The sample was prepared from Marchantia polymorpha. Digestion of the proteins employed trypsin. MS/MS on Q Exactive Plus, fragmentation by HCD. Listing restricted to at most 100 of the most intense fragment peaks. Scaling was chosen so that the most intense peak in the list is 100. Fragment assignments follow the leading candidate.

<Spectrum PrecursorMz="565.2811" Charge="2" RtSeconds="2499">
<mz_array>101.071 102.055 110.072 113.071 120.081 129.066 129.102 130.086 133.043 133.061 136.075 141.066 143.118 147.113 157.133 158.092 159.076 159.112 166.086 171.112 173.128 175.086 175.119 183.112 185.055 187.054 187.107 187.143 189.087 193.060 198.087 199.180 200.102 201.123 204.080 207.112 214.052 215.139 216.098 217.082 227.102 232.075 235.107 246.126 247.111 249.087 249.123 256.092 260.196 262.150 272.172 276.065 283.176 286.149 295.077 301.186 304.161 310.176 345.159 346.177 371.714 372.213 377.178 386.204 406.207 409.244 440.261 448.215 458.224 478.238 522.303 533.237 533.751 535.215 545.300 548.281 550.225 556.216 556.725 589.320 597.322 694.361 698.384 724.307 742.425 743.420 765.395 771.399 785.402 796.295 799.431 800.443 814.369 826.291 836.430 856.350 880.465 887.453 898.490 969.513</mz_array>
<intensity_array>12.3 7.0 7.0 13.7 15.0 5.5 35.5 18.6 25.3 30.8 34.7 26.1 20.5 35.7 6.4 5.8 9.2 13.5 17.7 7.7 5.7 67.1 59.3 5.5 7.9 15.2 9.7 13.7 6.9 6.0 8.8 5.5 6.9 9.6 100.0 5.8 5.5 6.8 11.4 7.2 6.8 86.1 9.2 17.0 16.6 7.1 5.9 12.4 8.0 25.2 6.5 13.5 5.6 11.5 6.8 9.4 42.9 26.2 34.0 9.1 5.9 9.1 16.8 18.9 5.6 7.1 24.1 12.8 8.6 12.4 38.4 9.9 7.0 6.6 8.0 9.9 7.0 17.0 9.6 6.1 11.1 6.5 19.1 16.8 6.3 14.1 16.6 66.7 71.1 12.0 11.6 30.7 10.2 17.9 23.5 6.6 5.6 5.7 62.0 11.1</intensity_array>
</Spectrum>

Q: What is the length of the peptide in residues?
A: 10 amino acid residues.

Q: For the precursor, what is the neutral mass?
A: The calculation (m/z − 1.00728) × 2 returns 1128.548 Da.

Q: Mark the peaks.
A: y1 = 147.113, y2 = 310.176, y3 = 409.244, y5 = 597.322, y7 = 785.402, y8 = 898.490, b2 = 232.075, b3 = 345.159, b5 = 533.237, y1-H2O = 129.102, y1-NH3 = 130.086, a1 = 133.043, a2 = 204.080, immonium Y = 136.075

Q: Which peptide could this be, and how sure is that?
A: C[Carbamidomethyl]ALSTTSVYK, very high, 99%